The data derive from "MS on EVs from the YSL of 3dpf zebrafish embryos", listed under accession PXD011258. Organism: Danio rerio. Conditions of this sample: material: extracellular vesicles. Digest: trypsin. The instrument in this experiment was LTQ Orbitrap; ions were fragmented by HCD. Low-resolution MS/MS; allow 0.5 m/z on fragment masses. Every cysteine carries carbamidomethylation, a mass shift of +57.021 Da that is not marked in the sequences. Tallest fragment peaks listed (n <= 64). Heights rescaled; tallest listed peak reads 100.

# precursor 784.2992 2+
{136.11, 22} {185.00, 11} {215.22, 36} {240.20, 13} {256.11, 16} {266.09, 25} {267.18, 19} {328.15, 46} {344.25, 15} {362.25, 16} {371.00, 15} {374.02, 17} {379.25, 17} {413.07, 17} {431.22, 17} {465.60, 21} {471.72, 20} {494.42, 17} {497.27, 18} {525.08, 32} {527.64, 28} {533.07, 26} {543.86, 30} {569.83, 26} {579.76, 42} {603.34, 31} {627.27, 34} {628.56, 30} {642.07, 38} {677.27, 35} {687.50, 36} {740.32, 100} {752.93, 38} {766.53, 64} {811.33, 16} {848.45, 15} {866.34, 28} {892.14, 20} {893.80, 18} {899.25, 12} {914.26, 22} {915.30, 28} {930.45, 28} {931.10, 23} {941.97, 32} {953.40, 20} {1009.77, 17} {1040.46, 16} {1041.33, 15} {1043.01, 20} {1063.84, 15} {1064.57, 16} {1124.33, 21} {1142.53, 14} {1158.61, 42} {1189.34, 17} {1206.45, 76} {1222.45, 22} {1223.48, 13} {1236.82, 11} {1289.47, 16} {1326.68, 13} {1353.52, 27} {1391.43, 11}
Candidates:
* ITM(+15.99)YECEDMM(+15.99)GR, 0.55
* ITM(+15.99)YECEDM(+15.99)MGR, 0.30
The site of the modification is ambiguous.
Protein: Beta-crystallin A2 (cryba2a, Q6IQU2)
Neutral mass: 1566.584 Da
Ions assigned (best match): imm(Y) (136.11); b2 (215.22); b3-H2O (344.25); b3 (362.25); y3 (379.25); a4 (497.27); b4 (525.08); y10++ (677.27); y7 (914.26); b8-H2O (1040.46); b9 or y9-NH3 (1189.34); y9 (1206.45); y10 (1353.52)